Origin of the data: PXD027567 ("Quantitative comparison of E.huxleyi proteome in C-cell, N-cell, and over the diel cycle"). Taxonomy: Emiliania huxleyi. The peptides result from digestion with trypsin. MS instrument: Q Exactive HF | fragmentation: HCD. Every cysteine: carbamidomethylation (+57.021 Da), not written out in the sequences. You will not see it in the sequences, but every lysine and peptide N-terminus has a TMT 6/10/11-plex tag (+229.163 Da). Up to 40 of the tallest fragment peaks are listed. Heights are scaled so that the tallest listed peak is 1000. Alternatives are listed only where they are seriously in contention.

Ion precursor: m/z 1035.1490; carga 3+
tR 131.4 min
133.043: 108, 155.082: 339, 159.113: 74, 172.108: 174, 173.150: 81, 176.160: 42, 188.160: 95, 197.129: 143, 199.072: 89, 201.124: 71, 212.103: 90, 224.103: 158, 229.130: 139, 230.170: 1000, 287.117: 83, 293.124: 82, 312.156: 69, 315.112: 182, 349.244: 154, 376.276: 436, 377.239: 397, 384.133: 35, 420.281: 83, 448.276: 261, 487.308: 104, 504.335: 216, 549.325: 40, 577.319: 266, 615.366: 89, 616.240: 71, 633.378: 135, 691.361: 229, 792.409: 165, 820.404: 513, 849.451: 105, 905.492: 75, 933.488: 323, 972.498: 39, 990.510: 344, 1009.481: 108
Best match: FAENELGPGCSVDLM(+15.99)DNCSEEQK
Probability correct: 0.75
Not ruled out: FAENELGP(+15.99)GCSVDLMDNCSEEQK 0.15
Localization is not certain.
Observed mass: 3102.425 Da
Fragment assignments, assuming the first:
133.043: 108 imm(C(cam)), 155.082: 339 int(GP), 159.113: 74 none, 172.108: 174 none, 173.150: 81 none, 176.160: 42 none, 188.160: 95 none, 197.129: 143 none, 199.072: 89 none, 201.124: 71 none, 212.103: 90 int(GPG), 224.103: 158 none, 229.130: 139 none, 230.170: 1000 tag ion, 287.117: 83 none, 293.124: 82 none, 312.156: 69 none, 315.112: 182 int(PGC), 349.244: 154 a_1, 376.276: 436 y_1, 377.239: 397 b_1, 384.133: 35 none, 420.281: 83 a_2, 448.276: 261 b_2, 487.308: 104 y_2-NH3, 504.335: 216 y_2, 549.325: 40 a_3, 577.319: 266 b_3, 615.366: 89 y_3-H2O, 616.240: 71 int(PGCSVD), 633.378: 135 y_3, 691.361: 229 b_4, 792.409: 165 a_5, 820.404: 513 b_5, 849.451: 105 y_5, 905.492: 75 a_6, 933.488: 323 b_6, 972.498: 39 b_7-H2O, 990.510: 344 b_7, 1009.481: 108 y_6